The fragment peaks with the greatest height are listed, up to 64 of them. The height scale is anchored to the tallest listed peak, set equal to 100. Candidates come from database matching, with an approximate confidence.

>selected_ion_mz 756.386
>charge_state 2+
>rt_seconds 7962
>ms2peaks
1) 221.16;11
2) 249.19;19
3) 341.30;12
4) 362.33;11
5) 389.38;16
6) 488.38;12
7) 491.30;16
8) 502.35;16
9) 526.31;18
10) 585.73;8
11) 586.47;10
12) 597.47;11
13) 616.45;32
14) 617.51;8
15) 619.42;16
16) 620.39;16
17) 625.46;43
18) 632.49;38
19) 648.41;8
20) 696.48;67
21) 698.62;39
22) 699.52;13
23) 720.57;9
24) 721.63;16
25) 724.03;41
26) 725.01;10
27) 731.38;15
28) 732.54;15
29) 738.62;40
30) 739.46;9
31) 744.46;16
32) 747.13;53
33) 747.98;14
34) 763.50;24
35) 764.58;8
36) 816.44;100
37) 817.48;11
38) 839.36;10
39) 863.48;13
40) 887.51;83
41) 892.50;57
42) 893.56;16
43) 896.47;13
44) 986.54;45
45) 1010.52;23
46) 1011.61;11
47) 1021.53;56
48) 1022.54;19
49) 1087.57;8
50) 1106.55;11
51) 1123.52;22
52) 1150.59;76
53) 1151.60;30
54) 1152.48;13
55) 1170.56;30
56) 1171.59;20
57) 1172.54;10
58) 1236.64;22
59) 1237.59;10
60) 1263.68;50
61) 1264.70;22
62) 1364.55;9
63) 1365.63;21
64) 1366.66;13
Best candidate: TFIEEEFNLIEK [confident]
PTMs: none; Molecular formula: C70H106N14O23; Matched intensity: 48%; Bonds covered: 10 of 11
Interpreted peaks:
1150.59: y9
892.50: y7
1021.53: y8
747.13: p-H2O^2
1263.68: y10
632.49: y10^2
616.45: y5
1151.60: y9+i
763.50: y6
1010.52: b8
1264.70: y10+i
1236.64: b10
1123.52: b9
1365.63: b11
249.19: b2
1022.54: y8+i
893.56: y7+i
389.38: y3
491.30: b4
502.35: y4
731.38: b6-H2O
1366.66: b11+i
896.47: b7
221.16: a2
1106.55: b9-NH3
362.33: b3
1011.61: b8+i
1237.59: b10+i
617.51: y5+i
764.58: y6+i

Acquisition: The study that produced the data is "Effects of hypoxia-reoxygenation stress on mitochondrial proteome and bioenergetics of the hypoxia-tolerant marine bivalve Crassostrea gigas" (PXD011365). The sample analysed here came from Magallana gigas. Experimental condition: material: gill mitochondria; extract: phosphoprotein-enriched mitochondrial proteins. Proteolysis: trypsin. Fragmentation by CID. Expect fragment mass errors of up to 0.5 m/z.